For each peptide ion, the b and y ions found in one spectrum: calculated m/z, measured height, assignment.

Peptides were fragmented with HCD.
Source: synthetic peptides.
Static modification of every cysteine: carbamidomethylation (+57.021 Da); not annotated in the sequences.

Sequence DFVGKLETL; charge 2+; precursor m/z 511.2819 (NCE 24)
890.462;13 b_8+
789.414;14 b_7+
759.461;99 y_7+
660.393;100 y_6+
603.371;4 y_5+
547.287;1 b_5+
475.276;2 y_4+
453.768;3 y_8++
445.735;2 b_8++
419.193;1 b_4+
395.211;1 b_7++
380.234;14 y_7++
362.171;19 b_3+
263.103;96 b_2+
233.150;21 y_2+
132.102;15 y_1+

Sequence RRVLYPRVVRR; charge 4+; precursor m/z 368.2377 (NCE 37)
570.362;6 b_9++
525.362;3 b_4+
471.293;4 b_7++
432.611;6 b_10+++
391.759;3 y_6++
386.580;4 y_9+++
344.716;22 b_5++
331.220;11 y_2+
314.531;10 b_7+++
263.185;8 b_4++
175.119;100 y_1+
157.108;27 b_2++

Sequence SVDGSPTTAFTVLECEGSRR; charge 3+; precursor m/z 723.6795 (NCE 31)
991.965;91 y_18++
934.452;45 y_17++
905.941;17 y_16++
862.425;100 y_15++
813.899;6 y_14++
764.347;3 y_6+
763.375;11 y_13++
712.851;5 y_12++
677.333;2 y_11++
302.135;3 b_3+
187.108;19 b_2+
175.119;6 y_1+